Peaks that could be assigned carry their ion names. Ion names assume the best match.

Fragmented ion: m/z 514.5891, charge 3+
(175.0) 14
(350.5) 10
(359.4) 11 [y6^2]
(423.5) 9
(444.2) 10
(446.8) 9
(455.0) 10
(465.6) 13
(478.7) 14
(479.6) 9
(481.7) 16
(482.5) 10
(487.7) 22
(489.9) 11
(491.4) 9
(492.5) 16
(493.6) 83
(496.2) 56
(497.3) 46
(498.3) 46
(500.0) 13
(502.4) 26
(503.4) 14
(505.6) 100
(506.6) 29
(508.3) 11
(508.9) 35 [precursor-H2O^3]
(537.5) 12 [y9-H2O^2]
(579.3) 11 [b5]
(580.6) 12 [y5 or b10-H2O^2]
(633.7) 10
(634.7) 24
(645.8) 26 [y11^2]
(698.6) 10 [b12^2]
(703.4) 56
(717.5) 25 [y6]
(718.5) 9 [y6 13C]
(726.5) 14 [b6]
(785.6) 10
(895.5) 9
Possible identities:
  HDVVQFVHTNM[+15.9949]AK (99%)
Modified residues: oxidation on M11
Calculated monoisotopic mass: 1540.7456 Da
Precursor error: -0.1 ppm
Bond coverage: 5 of 12
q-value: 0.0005
Observed mass: 1540.745 Da
Order not fixed by the main ion series: H1-D2, V3-Q5, H8-A12

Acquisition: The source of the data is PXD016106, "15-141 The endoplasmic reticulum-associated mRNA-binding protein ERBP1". Species of origin: Trypanosoma brucei. Recorded for this sample: material: bloodstream-form cells, affinity-purified protein complexes; extract: tandem affinity purification eluate. Protein cleavage by trypsin. Fragmentation by CID; spectra measured on LTQ Orbitrap. Fragment m/z values are accurate only to about 0.5.